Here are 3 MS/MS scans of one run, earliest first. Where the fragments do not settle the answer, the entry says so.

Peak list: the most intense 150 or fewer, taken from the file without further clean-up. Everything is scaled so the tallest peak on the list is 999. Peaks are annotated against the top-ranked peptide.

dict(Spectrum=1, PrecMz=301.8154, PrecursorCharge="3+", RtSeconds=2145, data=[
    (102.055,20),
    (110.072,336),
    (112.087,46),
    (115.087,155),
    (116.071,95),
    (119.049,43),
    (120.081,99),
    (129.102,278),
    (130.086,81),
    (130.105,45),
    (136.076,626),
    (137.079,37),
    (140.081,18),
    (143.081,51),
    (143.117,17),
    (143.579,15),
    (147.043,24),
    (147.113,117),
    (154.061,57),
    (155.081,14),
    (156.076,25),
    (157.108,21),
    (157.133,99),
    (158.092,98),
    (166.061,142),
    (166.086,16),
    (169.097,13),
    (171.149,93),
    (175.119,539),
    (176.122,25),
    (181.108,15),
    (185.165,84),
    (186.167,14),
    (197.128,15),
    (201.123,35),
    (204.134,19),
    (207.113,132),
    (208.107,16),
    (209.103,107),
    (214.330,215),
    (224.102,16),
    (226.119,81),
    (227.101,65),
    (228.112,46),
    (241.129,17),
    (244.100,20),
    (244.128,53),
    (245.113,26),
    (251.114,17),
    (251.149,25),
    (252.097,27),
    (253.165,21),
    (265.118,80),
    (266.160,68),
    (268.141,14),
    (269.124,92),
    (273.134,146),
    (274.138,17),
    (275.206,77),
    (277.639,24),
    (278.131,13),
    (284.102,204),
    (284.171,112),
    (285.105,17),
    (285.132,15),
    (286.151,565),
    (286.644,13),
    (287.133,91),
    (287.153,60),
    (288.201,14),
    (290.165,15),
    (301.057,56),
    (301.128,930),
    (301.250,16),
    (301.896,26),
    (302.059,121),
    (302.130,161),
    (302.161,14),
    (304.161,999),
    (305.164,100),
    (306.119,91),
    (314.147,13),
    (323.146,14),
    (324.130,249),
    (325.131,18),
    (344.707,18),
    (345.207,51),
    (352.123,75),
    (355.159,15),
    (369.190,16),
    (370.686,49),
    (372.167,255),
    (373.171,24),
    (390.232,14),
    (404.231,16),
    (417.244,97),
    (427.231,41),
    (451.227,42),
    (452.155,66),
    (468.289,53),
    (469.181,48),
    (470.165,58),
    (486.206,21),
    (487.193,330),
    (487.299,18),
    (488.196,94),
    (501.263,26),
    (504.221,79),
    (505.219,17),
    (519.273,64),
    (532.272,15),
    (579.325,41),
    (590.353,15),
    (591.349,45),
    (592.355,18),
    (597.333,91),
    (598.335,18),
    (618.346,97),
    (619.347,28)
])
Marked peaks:
| m/z | ion |
|---|---|
| 102.055 | Imm-E |
| 110.072 | Imm-H |
| 112.087 | Imm-R-NH3 |
| 136.076 | Imm-Y |
| 137.079 | Imm-Y isotope |
| 143.579 | y2-H2O^2+ |
| 157.108 | y1-H2O |
| 158.092 | y1-NH3 |
| 175.119 | y1 |
| 176.122 | y1 isotope |
| 181.108 | int(HA-CO) |
| 209.103 | int(HA) |
| 244.100 | b4^2+ |
| 273.134 | a2 |
| 274.138 | a2 isotope |
| 286.151 | y2-H2O |
| 287.133 | y2-NH3 |
| 287.153 | y2-H2O isotope |
| 304.161 | y2 |
| 305.164 | y2 isotope |
| 324.130 | int(HAD) |
| 325.131 | int(HAD) isotope |
| 370.686 | y6^2+ |
| 372.167 | b3 |
| 373.171 | b3 isotope |
| 417.244 | y3 |
| 469.181 | b4-H2O |
| 487.193 | b4 |
| 488.196 | b4 isotope |
| 532.272 | y4 |
Assignment: YHADIER
Estimated confidence: leaning, 80%
Alternative assignments: none

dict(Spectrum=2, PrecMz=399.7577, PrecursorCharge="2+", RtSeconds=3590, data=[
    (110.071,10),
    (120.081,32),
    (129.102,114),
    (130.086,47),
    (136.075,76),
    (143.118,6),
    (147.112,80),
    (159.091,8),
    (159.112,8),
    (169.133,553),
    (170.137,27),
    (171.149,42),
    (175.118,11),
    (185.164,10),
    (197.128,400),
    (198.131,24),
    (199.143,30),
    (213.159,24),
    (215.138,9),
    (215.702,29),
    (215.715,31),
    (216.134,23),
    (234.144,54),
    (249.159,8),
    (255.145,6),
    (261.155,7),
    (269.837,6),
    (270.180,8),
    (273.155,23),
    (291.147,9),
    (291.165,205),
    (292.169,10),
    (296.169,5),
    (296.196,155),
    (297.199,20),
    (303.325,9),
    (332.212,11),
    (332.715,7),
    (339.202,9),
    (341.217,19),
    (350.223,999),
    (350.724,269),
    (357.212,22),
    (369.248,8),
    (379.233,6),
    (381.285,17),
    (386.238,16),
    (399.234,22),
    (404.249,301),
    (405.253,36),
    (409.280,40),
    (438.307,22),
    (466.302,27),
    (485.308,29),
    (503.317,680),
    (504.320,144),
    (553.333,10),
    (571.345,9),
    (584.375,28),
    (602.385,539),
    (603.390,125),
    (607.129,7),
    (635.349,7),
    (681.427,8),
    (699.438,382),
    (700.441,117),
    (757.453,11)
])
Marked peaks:
| m/z | ion |
|---|---|
| 129.102 | y1-H2O |
| 130.086 | y1-NH3 |
| 147.112 | y1 |
| 169.133 | a2 |
| 170.137 | a2 isotope |
| 171.149 | int(VV-CO) |
| 185.164 | int(VL-CO) |
| 197.128 | b2 |
| 198.131 | b2 isotope |
| 199.143 | int(VV) |
| 213.159 | int(VL) |
| 216.134 | y2-H2O |
| 234.144 | y2 |
| 270.180 | int(VLG) |
| 273.155 | y3-H2O |
| 291.165 | y3 |
| 292.169 | y3 isotope |
| 296.196 | b3 |
| 297.199 | b3 isotope |
| 341.217 | y7-H2O^2+ |
| 350.223 | y7^2+ |
| 350.724 | y7^2+ isotope |
| 357.212 | int(VLGS) |
| 369.248 | int(VVLG) |
| 386.238 | y4-H2O |
| 404.249 | y4 |
| 405.253 | y4 isotope |
| 409.280 | int(PVVL) |
| 466.302 | int(PVVLG) |
| 485.308 | y5-H2O |
| 503.317 | y5 |
| 504.320 | y5 isotope |
| 553.333 | int(PVVLGS) |
| 584.375 | y6-H2O |
| 602.385 | y6 |
| 603.390 | y6 isotope |
| 681.427 | y7-H2O |
| 699.438 | y7 |
| 700.441 | y7 isotope |
Assignment: VPVVLGSK
Estimated confidence: confident, 98%
Alternative assignments: none

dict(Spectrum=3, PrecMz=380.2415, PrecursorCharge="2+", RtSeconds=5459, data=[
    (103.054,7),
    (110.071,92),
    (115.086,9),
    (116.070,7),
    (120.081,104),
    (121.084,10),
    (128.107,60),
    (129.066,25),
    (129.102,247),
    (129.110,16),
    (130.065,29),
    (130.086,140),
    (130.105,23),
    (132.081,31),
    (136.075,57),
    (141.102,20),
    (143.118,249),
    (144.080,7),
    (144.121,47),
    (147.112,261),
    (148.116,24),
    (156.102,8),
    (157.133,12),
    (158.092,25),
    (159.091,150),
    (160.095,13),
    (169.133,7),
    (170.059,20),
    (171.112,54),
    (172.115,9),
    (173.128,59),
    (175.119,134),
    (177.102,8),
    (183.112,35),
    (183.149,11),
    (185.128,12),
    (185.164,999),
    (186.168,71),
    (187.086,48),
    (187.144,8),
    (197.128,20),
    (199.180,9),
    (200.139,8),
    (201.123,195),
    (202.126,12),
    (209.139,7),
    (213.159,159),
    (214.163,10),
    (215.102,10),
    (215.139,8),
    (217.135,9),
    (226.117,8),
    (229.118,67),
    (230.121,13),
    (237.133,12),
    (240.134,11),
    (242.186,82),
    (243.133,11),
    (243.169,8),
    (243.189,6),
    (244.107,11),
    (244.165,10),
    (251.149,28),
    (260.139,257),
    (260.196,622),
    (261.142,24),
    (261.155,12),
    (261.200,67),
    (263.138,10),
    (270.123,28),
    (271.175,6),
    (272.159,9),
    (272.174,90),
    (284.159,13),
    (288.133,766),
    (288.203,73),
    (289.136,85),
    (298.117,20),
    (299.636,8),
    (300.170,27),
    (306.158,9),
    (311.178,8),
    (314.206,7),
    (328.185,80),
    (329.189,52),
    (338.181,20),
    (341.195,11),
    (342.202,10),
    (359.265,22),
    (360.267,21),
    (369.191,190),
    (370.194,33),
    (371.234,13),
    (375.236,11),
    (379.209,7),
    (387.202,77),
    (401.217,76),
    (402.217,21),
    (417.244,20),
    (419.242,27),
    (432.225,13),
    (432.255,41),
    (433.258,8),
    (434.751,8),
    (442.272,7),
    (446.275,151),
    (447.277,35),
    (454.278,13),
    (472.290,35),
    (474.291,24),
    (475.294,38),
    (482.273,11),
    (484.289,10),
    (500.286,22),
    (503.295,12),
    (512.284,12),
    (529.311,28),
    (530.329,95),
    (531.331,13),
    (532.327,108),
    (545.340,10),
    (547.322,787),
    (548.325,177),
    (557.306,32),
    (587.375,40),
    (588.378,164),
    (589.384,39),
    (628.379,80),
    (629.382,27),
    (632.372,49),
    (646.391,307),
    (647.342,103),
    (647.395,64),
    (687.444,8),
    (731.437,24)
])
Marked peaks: nothing assigned
Assignment: no peptide assigned

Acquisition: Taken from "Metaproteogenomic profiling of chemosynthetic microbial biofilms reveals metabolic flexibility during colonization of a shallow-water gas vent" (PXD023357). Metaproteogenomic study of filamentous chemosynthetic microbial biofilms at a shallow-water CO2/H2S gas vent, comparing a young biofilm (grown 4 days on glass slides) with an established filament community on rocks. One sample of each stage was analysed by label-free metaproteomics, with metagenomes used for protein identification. Sample conditions: organism: microbial mat metagenome (Epsilon- and Gammaproteobacteria); material: filamentous microbial biofilm; setting: shallow-water marine gas vent, about 3 m depth; extract: total protein, Laemmli buffer and urea, in-gel trypsin digest; method: label-free nanoLC-MS/MS, C18, Q Exactive HF, data-dependent acquisition. The peptides result from digestion with trypsin.